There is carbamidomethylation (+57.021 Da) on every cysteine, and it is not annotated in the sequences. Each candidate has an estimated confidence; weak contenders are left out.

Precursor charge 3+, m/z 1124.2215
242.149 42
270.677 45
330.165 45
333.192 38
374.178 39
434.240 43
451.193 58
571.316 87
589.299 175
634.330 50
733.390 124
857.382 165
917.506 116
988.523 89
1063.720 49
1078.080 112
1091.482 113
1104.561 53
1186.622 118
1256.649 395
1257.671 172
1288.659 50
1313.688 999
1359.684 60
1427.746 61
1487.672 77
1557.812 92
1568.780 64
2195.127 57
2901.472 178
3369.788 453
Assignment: AYPSGLWSNDPIDAQTVEIGPGNAAIVEATWK
Reliability: fairly confident
Monoisotopic mass: 3369.6517 Da | Source protein: Copper-containing nitrite reductase (aniA, A0A060HSA2) | Protein's organism: Nitrososphaera viennensis | Measured neutral mass: 3369.643 Da
Explained peaks: 333.192 y2 +WK, 434.240 y3 +T, 634.330 y5 +EA, 733.390 y6 +V, 917.506 y8 +AI, 1256.649 y12, 1313.688 y13 +G, 1568.780 y30(2+), 589.299 b6, 1091.482 b10, 1487.672 b14, 330.165 internal-TVE

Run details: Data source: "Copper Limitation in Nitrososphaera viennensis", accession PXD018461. The analysed material came from Nitrososphaera viennensis EN76. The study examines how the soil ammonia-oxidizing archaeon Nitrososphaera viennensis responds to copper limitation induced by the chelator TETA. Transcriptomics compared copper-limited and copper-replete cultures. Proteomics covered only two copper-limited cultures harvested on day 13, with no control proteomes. Experimental condition: strain: EN76; material: cells; treatment: copper limitation (TETA chelator); time: 13 days; extract: TRIzol protein extract. Protease: trypsin. Spectra were acquired on Q Exactive Plus. Charge deconvolution was applied to those fragments whose charge was readable.